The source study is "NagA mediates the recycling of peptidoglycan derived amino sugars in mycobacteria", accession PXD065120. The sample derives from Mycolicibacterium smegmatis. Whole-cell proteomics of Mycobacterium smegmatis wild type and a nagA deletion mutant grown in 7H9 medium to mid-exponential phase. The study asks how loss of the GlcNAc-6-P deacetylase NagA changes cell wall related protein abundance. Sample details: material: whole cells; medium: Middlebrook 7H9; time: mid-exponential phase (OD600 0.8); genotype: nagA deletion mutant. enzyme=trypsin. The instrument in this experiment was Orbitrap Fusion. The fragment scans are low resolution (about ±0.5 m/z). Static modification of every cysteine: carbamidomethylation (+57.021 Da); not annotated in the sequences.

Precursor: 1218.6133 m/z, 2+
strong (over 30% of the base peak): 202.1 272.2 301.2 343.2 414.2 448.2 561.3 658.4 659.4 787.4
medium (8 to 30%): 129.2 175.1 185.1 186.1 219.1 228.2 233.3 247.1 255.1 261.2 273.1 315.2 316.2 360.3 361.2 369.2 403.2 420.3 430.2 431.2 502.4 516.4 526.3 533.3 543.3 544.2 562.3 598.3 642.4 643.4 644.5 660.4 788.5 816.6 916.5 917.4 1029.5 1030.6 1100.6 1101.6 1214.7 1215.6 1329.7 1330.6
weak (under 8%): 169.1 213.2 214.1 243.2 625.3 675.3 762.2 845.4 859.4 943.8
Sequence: SNVFLVFNSVDNALEEPFAAPR - firm
Elemental formula: C111H166N28O34
Calculated mass: 2435.2121 Da
Mass error: -0.0 ppm
Intensity explained: 71%
Cleavages seen: 15 of 21
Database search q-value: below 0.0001
Neutral mass: 2435.212 Da
Order taken from the database: S1-N2, L5-V6, F7-V10, P17-F18
Labelled peaks:
y1: 175.1
y2: 272.2
y3: 343.2
y4: 414.2
y6: 658.4
y7: 787.4
y8: 916.5
y9: 1029.5
y10: 1100.6
y11: 1214.7
y12: 1329.7
b2: 202.1
b3: 301.2
b4: 448.2
b6: 660.4
y2-NH3: 255.1
b2-NH3: 185.1
b4-H2O: 430.2
b4-NH3: 431.2
b6-H2O: 642.4
b6-NH3: 643.4
a4: 420.3
a5: 533.3
b5-H2O or y5-H2O: 543.3
b5-NH3 or y5-NH3: 544.2
b5 or y5: 561.3
y6 iso1: 659.4
y7 iso1: 788.5
y8 iso1: 917.4
y9 iso1: 1030.6
y10 iso1: 1101.6
y12 iso1: 1330.6